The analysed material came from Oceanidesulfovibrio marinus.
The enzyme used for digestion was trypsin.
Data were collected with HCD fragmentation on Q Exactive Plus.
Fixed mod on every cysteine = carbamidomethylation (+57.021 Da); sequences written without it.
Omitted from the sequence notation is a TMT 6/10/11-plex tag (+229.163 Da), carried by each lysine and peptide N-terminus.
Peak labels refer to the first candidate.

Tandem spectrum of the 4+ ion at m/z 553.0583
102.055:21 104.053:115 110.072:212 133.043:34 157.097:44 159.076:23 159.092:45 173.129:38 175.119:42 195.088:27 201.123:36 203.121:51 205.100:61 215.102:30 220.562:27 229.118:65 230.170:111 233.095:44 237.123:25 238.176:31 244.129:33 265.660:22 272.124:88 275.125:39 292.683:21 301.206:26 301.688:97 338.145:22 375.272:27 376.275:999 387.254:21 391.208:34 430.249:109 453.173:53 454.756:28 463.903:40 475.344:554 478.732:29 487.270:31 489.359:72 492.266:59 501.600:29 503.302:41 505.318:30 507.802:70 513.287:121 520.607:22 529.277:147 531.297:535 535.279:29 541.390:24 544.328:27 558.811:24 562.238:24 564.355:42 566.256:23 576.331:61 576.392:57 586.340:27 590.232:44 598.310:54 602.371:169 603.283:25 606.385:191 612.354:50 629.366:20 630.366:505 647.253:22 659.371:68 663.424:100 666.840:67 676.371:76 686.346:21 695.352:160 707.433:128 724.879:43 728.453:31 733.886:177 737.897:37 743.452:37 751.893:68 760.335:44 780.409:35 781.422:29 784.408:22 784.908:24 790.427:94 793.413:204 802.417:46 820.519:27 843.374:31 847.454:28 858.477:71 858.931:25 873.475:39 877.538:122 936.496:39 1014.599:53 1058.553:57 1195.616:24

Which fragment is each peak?
376.275 y1 +K
475.344 y2 +V
238.176 y2 2+
606.385 y3 +M
707.433 y4 +T
820.519 y5 +L
877.538 y6 +G
1014.599 y7 +H
507.802 y7 2+
576.331 y8 2+ +H
676.371 y10 2+ +AE
733.886 y11 2+ +D
790.427 y12 2+ +L
301.206 b1 +A
430.249 b2 +E
531.297 b3 +T
630.366 b4 +V
743.452 b5 +L
858.477 b6 +D
1058.553 b8 +AE
1195.616 b9 +H
598.310 b9 2+
666.840 b10 2+ +H
695.352 b11 2+ +G
463.903 b11 3+
751.893 b12 2+ +L
501.600 b12 3+
802.417 b13 2+ +T
535.279 b13 3+
724.879 y11-H2O 2+
781.422 y12-H2O 2+
513.287 b3-H2O
612.354 b4-H2O
686.346 b11-H2O 2+
793.413 b13-H2O 2+
858.931 b14-H2O 2+
503.302 a3
602.371 a4
173.129 internal TV-CO
195.088 internal HG
201.123 internal TV
205.100 internal TM-CO
229.118 internal LD
233.095 internal TM
275.125 internal HH
338.145 internal AEH
453.173 internal DAEH
102.055 Imm-E
104.053 Imm-M
110.072 Imm-H
230.170 intact tag

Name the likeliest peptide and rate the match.
AETVLDAEHHGLTMVK
Reliability: confident, 99%

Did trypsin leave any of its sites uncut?
No, none.